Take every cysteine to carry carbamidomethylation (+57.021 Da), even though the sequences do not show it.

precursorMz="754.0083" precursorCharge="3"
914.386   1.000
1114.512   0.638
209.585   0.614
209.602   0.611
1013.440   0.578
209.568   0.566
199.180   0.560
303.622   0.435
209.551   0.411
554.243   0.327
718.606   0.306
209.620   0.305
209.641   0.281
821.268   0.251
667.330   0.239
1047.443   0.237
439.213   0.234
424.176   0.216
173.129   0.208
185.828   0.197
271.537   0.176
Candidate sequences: {"LITGADCSNDVTVCSLDYEK": 0.90}
Modified residues: only the fixed ones
Molecular formula: C93H150N24O37S2
Matched intensity: 39%
Species: Dictyostelium discoideum
Measured neutral mass: 2259.003 Da
Labelled peaks: 199.18 a2 | 439.21 y3 | 554.24 y4 | 667.33 y5 | 914.39 y7 | 1047.44 b10 | 1114.51 y9

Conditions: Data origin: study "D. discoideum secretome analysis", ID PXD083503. The biological source of the sample is Dictyostelium discoideum. Protease used: trypsin. What were the spectra measured on? Q Exactive.